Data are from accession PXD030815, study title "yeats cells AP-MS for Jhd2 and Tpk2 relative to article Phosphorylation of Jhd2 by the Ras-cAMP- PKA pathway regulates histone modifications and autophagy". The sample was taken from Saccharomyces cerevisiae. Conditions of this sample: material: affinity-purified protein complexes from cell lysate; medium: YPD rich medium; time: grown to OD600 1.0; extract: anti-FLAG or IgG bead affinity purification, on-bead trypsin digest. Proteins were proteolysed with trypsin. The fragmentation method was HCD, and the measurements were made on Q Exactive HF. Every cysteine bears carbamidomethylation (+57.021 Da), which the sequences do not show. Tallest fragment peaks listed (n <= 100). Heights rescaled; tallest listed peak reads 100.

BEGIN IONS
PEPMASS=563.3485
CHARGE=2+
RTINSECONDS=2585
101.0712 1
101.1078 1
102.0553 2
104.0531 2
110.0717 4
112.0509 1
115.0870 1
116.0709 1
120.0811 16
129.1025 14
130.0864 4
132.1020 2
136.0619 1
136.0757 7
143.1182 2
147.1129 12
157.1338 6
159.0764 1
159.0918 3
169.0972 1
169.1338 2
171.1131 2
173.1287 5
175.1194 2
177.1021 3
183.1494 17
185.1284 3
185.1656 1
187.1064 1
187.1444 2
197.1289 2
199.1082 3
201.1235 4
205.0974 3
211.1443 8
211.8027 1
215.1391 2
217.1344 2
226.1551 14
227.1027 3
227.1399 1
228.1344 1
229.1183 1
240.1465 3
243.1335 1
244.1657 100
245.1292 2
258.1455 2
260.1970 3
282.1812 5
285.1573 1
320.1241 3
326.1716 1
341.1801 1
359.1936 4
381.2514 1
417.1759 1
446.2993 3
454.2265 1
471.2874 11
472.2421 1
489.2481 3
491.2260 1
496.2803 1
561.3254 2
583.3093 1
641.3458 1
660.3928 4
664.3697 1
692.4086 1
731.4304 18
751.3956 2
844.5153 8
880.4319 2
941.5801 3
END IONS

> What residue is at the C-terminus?
Residue: lysine (K).

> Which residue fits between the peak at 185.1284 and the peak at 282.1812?
The residue matching the gap of 97.0528 is proline (P), residue mass 97.0528.

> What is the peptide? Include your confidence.
LAPLAVDSVLK
Assignment confidence: secure, 99%

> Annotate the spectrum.
y1 147.1129, y2 260.1970, y4 446.2993, y5 561.3254, y6 660.3928, y7 731.4304, y8 844.5153, y9^2 471.2874, b2 185.1284, b3 282.1812, y1-H2O 129.1025, y1-NH3 130.0864, a2 157.1338, int PLAV 381.2514, int PLAVD 496.2803, int PLAVDS 583.3093, imm(K) 101.1078

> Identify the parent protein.
T-complex protein 1 subunit delta (CCT4, P39078), residues 170 to 180.

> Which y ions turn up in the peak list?
y1, y2, y4, y5, y6, y7, y8 and y9.